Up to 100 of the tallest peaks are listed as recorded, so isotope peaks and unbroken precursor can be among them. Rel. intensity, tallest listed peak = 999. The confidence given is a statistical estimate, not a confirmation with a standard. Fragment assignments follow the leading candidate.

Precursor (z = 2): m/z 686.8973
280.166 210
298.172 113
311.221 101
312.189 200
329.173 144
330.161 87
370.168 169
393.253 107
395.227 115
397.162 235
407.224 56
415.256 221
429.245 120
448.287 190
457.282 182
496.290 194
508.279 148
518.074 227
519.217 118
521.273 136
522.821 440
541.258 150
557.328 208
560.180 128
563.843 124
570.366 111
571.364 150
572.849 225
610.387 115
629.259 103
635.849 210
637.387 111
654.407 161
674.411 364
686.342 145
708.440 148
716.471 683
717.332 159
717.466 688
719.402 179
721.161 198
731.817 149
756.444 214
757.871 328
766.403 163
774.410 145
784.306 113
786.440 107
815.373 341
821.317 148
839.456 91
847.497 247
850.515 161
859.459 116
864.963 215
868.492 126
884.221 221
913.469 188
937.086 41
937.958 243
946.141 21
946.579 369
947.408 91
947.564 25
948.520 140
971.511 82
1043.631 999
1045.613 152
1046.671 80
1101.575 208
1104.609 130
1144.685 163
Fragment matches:
ion	m/z
b3	330.161
internal-PVIF	457.282
b5-H2O	508.279
y10-H2O²⁺	563.843
internal-PVIFI	570.366
y10²⁺	572.849
y6	716.471
y7	847.497
y8	946.579
b9-H2O	948.520
y9	1043.631
y10	1144.685
Candidates, best first:
* DLTPVMPVIFIK: 90%
Calculated monoisotopic mass: 1371.7836 Da; Mass error: -2.6 ppm; Explained intensity: 25%; Taxon: Mus musculus; Precursor neutral mass: 1371.780 Da

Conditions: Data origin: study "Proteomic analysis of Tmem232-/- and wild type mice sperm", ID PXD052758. Sample species: Mus musculus. Sample details: material: sperm from caudal epididymis; time: 8 weeks old; multiplexed genotypes: Tmem232 knockout and wild type. Digestion of the proteins employed trypsin. Spectra from timsTOF Pro. Peaks come from MaxQuant's processed lists, in which most multiply charged fragments are given as 1+.